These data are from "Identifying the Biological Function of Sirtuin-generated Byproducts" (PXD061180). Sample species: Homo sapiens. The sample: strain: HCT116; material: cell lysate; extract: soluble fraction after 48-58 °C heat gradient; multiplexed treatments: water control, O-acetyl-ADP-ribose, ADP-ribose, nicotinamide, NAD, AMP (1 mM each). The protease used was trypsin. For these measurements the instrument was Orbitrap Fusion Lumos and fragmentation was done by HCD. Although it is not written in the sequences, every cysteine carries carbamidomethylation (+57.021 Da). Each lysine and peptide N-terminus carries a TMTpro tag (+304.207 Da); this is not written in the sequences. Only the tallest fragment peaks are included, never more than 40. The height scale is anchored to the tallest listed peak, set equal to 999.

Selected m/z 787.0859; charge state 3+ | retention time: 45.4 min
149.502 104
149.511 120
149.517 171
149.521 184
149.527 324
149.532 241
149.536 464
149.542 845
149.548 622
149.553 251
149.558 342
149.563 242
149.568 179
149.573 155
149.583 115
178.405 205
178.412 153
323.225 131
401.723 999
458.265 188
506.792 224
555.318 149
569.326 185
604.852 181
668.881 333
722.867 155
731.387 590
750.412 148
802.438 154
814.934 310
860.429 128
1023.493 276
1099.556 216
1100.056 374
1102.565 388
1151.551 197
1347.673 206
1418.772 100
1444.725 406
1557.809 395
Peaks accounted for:
401.723  b4(2+)
458.265  b5(2+)
506.792  b6(2+)
555.318  b7(2+)
604.852  b8(2+)
668.881  b9(2+)
722.867  y12(2+)
731.387  y6
750.412  b10(2+)
802.438  b4
814.934  b11(2+)
860.429  y7
1023.493  y8
1151.551  y9
1347.673  y11
1444.725  y12
1557.809  y13
Peptide: ERPDLPPVQYEPVLCSR
Match confidence: 0.99
Modifications: only the fixed ones | Chemical formula: C98[13C]7H168N26[15N]2O31S | Monoisotopic mass: 2358.2327 Da | Precursor error: +1.4 ppm | Matched intensity: 45% | Backbone bonds with an ion: 8 of 16 | From protein: Protein transport protein Sec23B (SEC23B, Q15437) | Residues: 47-63 | Organism: Homo sapiens | Neutral mass: 2358.236 Da